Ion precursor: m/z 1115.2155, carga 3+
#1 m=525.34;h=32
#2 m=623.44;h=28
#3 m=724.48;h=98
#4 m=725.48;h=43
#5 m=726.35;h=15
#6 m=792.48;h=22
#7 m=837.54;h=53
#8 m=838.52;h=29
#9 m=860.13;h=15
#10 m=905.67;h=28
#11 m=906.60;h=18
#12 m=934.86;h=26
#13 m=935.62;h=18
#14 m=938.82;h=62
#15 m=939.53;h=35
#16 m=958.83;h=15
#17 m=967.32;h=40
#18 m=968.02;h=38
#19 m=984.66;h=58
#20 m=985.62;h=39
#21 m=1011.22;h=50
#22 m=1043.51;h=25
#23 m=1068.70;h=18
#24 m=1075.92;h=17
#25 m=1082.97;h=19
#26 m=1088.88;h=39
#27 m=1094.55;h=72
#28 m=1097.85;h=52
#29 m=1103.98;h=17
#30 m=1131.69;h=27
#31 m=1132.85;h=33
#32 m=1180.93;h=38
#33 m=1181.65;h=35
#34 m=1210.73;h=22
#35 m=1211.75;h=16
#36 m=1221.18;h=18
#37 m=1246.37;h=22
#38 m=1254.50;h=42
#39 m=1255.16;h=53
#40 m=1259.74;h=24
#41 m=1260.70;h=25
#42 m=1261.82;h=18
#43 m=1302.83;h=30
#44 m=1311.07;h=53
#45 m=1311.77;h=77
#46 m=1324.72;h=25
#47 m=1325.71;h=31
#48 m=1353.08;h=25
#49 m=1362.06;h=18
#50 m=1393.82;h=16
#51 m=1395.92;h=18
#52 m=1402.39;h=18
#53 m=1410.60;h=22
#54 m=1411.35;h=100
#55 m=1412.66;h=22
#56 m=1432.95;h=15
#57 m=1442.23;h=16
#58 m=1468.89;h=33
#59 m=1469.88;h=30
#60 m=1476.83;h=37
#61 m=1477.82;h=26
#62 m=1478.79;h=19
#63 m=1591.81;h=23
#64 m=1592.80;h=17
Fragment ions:
mz,ion
623.44,y3
724.48,y4
837.54,y5
984.66,y6
1131.69,y7
1259.74,y8
1476.83,y10
938.82,y14++
967.32,y15++
1362.06,y23++
1410.60,y24++
525.34,b3
792.48,b6
905.67,b7
1210.73,b10
1468.89,b13
934.86,b17++
1180.93,b21++
1254.50,b22++
1311.07,b23++
1393.82,b12-H2O
725.48,y4 isotope
838.52,y5 isotope
906.60,b7 isotope
985.62,y6 isotope
1211.75,b10 isotope
1469.88,b13 isotope
1477.82,y10 isotope
Assignment: (tmt)-HSAPGLLSM(ox)ANSGPSTNGC(cam)QFFITC(cam)SK(tmt)
Conf.: 99%
Other contenders: none found
Molecular formula: C137[13C]8H229N37[15N]2O45S3; Calculated mass: 3342.6201 Da; Intensity explained: 47%; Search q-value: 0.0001; Source protein: Peptidyl-prolyl cis-trans isomerase H (PPIH, O43447); Location: 104-130; Taxon: Homo sapiens

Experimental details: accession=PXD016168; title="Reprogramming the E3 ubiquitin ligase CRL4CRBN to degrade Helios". organism=Homo sapiens. For digestion, trypsin was used. Mass spectrometer Orbitrap Fusion Lumos, fragmentation CID. Fragment m/z values are accurate only to about 0.5.